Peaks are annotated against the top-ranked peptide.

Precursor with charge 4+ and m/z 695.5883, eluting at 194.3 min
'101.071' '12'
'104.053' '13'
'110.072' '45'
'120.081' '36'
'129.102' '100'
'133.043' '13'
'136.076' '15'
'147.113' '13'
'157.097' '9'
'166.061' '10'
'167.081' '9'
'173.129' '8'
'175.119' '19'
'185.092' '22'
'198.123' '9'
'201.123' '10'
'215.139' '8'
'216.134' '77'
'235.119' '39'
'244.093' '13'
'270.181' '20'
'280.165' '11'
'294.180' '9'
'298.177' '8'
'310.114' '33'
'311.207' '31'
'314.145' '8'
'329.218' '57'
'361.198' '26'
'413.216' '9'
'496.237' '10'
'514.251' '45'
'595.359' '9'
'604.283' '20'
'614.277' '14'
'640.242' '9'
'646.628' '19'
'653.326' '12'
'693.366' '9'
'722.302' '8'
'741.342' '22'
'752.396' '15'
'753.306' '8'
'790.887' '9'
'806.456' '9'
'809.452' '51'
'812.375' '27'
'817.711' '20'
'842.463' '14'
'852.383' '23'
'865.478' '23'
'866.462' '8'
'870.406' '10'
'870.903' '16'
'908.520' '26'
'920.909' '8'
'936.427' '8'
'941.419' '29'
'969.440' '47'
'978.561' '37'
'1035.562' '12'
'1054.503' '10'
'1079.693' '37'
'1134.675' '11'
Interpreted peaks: 175.119 y1; 361.198 y2; 604.283 y4; 741.342 y5; 812.375 y6; 941.419 y7; 1054.503 y8; 722.302 y11++; 852.383 y13++; 920.909 y14++; 614.277 y14+++; 969.440 y15++; 646.628 y15+++; 817.711 y20+++; 216.134 b2; 329.218 b3; 842.463 b8; 198.123 b2-H2O; 311.207 b3-H2O; 413.216 b8-NH3++; 157.097 int PS-CO; 167.081 int PS-H2O; 173.129 int SI-CO; 185.092 int PS; 201.123 int SI; 215.139 int IT; 235.119 int PH; 244.093 int NE; 280.165 int IPS-H2O; 298.177 int IPS; 514.251 int PSITD; 110.072 immonium H; 120.081 immonium F; 133.043 immonium C(cam)
Putative IDs:
  SKIPSITDPHFIDNC(+57.02)IEAHNEWR	99%
Formula: C122H183N35O38S
Error: +2.0 ppm
Intensity explained: 58%
Bond coverage: 13 of 22
Protein match: GLIPR1-like protein 1 (GLIPR1L1, Q6UWM5)
Measured neutral mass: 2778.324 Da

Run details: In terms of species, the sample is from Homo sapiens. Experimental condition: material: ejaculated spermatozoa. Ions fragmented via HCD.